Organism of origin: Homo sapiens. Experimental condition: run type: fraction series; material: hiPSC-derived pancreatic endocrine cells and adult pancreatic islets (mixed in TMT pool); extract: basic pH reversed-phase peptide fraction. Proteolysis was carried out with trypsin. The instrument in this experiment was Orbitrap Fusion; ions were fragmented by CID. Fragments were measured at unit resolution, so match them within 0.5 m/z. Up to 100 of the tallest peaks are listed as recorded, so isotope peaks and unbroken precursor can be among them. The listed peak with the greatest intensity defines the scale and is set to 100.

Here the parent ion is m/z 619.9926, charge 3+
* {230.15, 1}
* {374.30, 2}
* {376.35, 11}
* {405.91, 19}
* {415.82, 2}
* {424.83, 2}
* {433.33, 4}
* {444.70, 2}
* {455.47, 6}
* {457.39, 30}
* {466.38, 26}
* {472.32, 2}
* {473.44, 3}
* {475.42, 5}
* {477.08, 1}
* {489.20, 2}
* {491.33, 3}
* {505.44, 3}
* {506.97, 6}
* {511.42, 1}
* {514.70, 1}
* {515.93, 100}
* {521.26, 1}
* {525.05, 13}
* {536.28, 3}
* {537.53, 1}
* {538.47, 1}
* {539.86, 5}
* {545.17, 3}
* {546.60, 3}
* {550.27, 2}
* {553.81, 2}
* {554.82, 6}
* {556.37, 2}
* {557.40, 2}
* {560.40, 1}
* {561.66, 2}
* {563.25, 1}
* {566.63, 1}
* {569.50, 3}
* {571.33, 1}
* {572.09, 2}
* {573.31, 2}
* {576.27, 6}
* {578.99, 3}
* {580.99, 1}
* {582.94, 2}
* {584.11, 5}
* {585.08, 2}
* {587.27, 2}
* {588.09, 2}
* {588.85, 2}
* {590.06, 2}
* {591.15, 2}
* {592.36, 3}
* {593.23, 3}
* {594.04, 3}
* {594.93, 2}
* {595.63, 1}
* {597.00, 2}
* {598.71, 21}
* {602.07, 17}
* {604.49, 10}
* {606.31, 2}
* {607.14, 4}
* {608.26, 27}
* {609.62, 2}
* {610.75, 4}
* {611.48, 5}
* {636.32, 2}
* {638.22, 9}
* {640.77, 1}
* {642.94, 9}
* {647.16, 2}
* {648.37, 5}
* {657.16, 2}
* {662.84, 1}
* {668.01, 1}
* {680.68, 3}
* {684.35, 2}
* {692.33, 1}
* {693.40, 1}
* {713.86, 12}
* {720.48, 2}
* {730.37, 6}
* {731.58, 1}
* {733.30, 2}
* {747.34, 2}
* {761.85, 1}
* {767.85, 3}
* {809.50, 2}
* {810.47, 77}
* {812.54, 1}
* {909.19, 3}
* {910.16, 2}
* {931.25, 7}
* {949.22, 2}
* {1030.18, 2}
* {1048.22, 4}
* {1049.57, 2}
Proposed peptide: [+229.1629]-EIFQTTVPYM[+15.9949]VER
Reliability: fairly confident
Modified residues: a TMT 6/10/11-plex tag on the N-terminus and oxidation on M10
Precursor mass error: +0.8 ppm
Intensity explained: 42%
Backbone bonds with an ion: 4 of 12
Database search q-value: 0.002
Taxon: Homo sapiens
Order taken from the database: E1-I2, F3-Q4, P8-R13
Peak assignments: [(405.91, "y6^2+"), (455.47, "y7^2+"), (466.38, "b6-H2O^2+"), (472.32, "b2"), (515.93, "b7-H2O^2+"), (525.05, "b7^2+"), (556.37, "y9^2+"), (730.37, "b4-NH3"), (810.47, "y6")]